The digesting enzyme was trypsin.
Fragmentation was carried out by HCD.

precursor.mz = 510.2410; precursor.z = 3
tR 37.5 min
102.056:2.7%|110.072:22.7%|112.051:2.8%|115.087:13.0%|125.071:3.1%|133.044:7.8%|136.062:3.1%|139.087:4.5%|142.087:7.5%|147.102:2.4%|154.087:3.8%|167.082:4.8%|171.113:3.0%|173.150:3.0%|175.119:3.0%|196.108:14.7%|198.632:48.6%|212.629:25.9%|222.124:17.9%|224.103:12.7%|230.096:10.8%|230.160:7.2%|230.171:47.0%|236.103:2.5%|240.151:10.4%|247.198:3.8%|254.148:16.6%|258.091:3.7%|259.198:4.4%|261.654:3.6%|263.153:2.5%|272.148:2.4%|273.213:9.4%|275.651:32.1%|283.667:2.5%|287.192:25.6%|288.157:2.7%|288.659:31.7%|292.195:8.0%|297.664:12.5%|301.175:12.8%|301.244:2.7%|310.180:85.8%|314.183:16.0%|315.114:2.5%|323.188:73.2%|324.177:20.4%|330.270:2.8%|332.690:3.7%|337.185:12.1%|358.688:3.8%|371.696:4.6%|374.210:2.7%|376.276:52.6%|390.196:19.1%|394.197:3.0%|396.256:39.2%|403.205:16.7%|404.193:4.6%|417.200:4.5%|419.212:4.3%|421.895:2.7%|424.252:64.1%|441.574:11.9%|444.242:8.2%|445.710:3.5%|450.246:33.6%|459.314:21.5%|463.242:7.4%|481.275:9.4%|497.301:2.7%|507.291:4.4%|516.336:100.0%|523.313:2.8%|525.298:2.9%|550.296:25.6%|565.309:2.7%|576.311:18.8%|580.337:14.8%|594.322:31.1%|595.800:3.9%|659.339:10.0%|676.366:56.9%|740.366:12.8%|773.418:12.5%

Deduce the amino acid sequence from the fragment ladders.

In neutral form, the 3+ precursor at m/z 510.2410 has a mass of 1527.701 Da.

y ladder, read from the C-terminal end, beginning with water plus a proton (19.018):
y1 376.276: +357.258 = K(+229.16)
y2 523.313: +147.037 = M(+15.99)
y3 580.337: +57.024 = G
y4 740.366: +160.029 = C(+57.02)
Going from the last y ion to the whole peptide (MH+): 788.34 = an open gap

In the b series, reading runs from the N-terminus and begins at a proton (1.007):
b1 287.192: +286.185 = G with the terminal +229.16
b2 424.252: +137.060 = H
b3 525.298: +101.046 = T

b 525.298 plus y 740.366 differs from the neutral mass plus two protons by 264.05 = an open gap

These singly charged ions give only part of the sequence: [TMT6plex]-GHT[264.05]C[Carbamidomethyl]GM[Oxidation]K[TMT6plex].

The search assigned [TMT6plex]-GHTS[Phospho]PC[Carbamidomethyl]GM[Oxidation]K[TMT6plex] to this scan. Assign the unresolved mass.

264.05: S[Phospho]P, 264.051 by calculation
Peptide mass: 1527.698 Da (calculated).

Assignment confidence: 0.95
Peak identities: H immonium (110.072), C(cam) immonium (133.044), b2++ (212.629), tag ion (230.171), b3-H2O++ (254.148), a1+ (259.198), b3++ (263.153), b1+ (287.192), b4-H3PO4++ (297.664), int. PC[Carbamidomethyl]G (315.114), y1+ (376.276), a2+ (396.256), y5++ (419.212), b2+ (424.252), y2-CH4SO+ (459.314), a3+ (497.301), b3-H2O+ (507.291), y3-CH4SO+ (516.336), y2+ (523.313), b3+ (525.298), y3+ (580.337), b4-H3PO4+ (594.322), y4-CH4SO+ (676.366), y4+ (740.366), y5-CH4SO+ (773.418)